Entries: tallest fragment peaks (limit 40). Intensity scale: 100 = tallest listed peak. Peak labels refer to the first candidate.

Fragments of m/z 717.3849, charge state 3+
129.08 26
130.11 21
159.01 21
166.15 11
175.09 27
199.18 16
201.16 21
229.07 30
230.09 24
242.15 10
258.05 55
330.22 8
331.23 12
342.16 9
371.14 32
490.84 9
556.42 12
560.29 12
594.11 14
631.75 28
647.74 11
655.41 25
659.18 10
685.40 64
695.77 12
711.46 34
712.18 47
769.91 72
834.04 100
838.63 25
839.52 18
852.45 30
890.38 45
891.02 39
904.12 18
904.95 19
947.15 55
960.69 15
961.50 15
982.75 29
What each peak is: {"175.09": "y1 +R", "331.23": "y2 +R", "166.15": "y2 2+", "490.84": "y8 2+", "647.74": "y11 2+ +QSV", "712.18": "y12 2+ +E", "769.91": "y13 2+ +D", "834.04": "y14 2+ +K", "556.42": "y14 3+", "890.38": "y15 2+ +L", "947.15": "y16 2+ +L", "631.75": "y16 3+", "982.75": "y17 2+ +A", "655.41": "y17 3+", "258.05": "b2 +WA", "371.14": "b3 +L", "711.46": "prec-H2O 3+", "159.01": "Imm-W"}
Hits: {"WALLKDEQSVHQIAAERR": 0.99}
Formula: C94H152N30O28; Calculated monoisotopic mass: 2149.1392 Da; Precursor error: -3.0 ppm; Cleavages seen: 10 of 17; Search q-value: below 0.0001; Residues whose order the peaks leave open: Q8-V10, H11-E16

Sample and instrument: Protein digestion was performed with trypsin. The instrument was Orbitrap Fusion, and the fragmentation method was HCD. Low-resolution MS/MS; allow 0.5 m/z on fragment masses.